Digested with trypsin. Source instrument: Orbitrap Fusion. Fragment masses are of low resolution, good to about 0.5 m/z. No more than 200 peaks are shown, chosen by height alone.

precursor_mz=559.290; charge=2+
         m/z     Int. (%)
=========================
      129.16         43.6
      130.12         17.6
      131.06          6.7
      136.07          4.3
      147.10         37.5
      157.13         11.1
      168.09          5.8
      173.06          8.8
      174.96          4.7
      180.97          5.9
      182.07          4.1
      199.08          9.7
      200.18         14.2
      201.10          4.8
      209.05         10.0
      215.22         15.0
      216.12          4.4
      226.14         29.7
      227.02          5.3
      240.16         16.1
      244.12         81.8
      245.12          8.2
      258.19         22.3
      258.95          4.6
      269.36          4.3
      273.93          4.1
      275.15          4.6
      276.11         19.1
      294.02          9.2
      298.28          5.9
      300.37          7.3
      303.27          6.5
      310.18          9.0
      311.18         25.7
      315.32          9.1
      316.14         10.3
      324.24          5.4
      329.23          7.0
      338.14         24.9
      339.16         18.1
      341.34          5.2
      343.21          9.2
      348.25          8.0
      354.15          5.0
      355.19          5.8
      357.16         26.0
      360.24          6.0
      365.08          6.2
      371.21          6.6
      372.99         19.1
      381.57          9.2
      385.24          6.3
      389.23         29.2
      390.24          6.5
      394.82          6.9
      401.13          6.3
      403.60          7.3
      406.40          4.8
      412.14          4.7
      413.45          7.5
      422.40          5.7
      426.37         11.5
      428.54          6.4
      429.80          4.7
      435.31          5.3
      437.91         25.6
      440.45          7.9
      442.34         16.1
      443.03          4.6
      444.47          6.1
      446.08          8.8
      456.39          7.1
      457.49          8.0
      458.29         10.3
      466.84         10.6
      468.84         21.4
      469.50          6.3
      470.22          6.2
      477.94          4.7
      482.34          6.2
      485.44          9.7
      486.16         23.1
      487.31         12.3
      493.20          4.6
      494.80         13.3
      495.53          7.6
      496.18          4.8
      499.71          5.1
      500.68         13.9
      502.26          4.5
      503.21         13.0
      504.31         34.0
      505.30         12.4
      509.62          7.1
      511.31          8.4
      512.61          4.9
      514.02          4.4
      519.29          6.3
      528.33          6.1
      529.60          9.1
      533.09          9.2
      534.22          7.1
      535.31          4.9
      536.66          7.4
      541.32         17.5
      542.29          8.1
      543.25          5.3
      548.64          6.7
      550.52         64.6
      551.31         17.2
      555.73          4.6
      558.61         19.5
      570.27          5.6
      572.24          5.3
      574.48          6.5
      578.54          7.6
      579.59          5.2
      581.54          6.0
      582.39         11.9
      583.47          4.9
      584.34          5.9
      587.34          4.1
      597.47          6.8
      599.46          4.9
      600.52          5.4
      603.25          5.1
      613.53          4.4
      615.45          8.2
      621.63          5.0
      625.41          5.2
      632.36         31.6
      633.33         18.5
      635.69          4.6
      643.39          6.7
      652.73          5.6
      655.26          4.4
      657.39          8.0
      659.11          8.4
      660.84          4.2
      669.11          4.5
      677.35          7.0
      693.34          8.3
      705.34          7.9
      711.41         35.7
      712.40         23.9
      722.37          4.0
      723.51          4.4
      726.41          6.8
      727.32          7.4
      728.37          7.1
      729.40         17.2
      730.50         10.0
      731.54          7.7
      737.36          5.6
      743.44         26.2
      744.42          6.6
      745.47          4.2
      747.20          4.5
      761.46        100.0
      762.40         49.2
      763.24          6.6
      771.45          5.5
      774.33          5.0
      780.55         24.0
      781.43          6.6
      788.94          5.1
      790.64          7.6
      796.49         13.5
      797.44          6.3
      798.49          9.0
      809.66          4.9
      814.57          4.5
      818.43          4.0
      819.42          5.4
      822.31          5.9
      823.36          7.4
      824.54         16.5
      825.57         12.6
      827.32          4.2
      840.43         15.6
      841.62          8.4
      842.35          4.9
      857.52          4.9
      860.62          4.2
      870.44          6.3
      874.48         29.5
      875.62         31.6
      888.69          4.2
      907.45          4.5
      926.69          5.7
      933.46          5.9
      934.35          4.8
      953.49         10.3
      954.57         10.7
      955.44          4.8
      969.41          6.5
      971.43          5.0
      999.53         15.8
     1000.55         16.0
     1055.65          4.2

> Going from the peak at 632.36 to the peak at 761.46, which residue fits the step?
Spacing 129.10 -> glutamate (E), residue mass 129.04.

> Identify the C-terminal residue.
K, lysine.

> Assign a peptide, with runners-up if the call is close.
ENIEKDIEK (confidence 99%)

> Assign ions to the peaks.
y6 761.46; b2 244.12; parent-H2O²⁺ 550.52; y6+i 762.40; y1-H2O 129.16; y1 147.10; b6-H2O 711.41; y4 504.31; y5 632.36; b2-H2O 226.14; y7 874.48; y3 389.23; y6-H2O 743.44; b3 357.16; y7²⁺ 437.91; y2 276.11; b6 729.40; y8²⁺ 494.80; y4+i 505.30; b8-H2O 953.49; b6+i 730.50; y3-H2O 371.21; y3+i 390.24; b8 971.43; b7 842.35

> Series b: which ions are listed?
b2, b3, b6, b7 and b8.